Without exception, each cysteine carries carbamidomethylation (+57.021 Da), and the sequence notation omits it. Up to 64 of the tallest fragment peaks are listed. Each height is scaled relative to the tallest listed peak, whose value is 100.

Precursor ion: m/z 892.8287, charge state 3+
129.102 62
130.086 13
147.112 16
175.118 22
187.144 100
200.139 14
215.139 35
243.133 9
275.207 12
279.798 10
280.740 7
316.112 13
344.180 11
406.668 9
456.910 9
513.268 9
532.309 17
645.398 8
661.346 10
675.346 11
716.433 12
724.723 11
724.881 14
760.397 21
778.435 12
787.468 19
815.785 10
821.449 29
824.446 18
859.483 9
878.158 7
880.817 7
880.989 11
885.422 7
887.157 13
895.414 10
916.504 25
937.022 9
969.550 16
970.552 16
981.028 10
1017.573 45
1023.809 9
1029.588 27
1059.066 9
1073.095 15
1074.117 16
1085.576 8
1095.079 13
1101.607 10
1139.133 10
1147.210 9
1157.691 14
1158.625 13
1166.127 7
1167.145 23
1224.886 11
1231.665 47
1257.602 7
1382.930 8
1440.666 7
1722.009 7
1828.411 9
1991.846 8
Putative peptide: TLEGELHDLRGQVAKLEAALGEAKK
Certainty: firm, 99%
Precursor error: +1.4 ppm
Organism: Homo sapiens
Neutral mass: 2675.464 Da
Residues the ladder does not order: T1-L2, G4-E5, H7-D8, L9-Q12
Peak identities:
147.112: y1
275.207: y2
532.309: y5
645.398: y6
716.433: y7
787.468: y8
916.504: y9
1029.588: y10
1157.691: y11
1017.573: y19++
1074.117: y20++
1167.145: y22++
778.435: y22+++
1231.665: y23++
821.449: y23+++
215.139: b2
344.180: b3
895.414: b8
675.346: b12++
724.881: b13++
760.397: b14++
824.446: b15++
880.989: b16++
981.028: b18++
1073.095: b20++
1101.607: b21++
1166.127: b22++
129.102: y1-H2O
130.086: y1-NH3
1158.625: y22-NH3++
187.144: a2
887.157: precursor-NH3+++
200.139: internal-AK
243.133: internal-LE
316.112: internal-EGE

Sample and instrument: Derived from Homo sapiens. The sample: clinical group: histologically normal; time: fetal; material: heart; extract: basic reversed-phase peptide fractionation; method: basic reversed-phase fractionation, LTQ Orbitrap Elite; fraction: 27. Digest: trypsin. The fragmentation method was HCD.